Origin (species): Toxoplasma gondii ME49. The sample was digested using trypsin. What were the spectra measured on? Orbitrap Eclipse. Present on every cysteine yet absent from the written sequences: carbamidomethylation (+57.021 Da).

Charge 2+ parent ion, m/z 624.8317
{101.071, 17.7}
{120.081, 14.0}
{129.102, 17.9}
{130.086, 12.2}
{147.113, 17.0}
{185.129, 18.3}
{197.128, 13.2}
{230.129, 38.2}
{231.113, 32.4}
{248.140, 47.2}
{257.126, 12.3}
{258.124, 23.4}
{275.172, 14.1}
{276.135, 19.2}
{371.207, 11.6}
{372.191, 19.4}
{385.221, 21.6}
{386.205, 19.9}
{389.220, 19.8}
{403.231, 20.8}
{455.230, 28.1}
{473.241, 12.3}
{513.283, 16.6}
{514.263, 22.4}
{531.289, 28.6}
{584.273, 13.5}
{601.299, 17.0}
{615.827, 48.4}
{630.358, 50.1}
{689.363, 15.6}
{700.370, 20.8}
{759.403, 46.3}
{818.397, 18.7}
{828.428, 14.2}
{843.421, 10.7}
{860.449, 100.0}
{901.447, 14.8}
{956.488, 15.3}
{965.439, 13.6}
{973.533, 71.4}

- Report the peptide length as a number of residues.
  Peptide length = 10 residues.

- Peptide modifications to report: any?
  No, nothing to report.

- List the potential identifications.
  QFLTEVQQQK
Probability: 99%
Other candidates: none close

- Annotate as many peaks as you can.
  - 147.113: y1
- 275.172: y2
- 403.231: y3
- 531.289: y4
- 630.358: y5
- 759.403: y6
- 860.449: y7
- 973.533: y8
- 276.135: b2
- 389.220: b3
- 129.102: y1-H2O
- 130.086: y1-NH3
- 385.221: y3-H2O
- 386.205: y3-NH3
- 514.263: y4-NH3
- 843.421: y7-NH3
- 258.124: b2-H2O
- 371.207: b3-H2O
- 372.191: b3-NH3
- 473.241: b4-NH3
- 601.299: b5-H2O
- 700.370: b6-H2O
- 828.428: b7-H2O
- 956.488: b8-H2O
- 101.071: a1
- 248.140: a2
- 615.827: p-H2O 2+
- 257.126: int(QQ)
- 120.081: immonium F

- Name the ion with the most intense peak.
  Ion y7 is the peak at m/z 860.449: the last 7 residues (TEVQQQK), charge 1+.

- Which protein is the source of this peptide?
  CRAL/TRIO domain-containing protein (TGME49_254390, S8FA84), residues 336 to 345.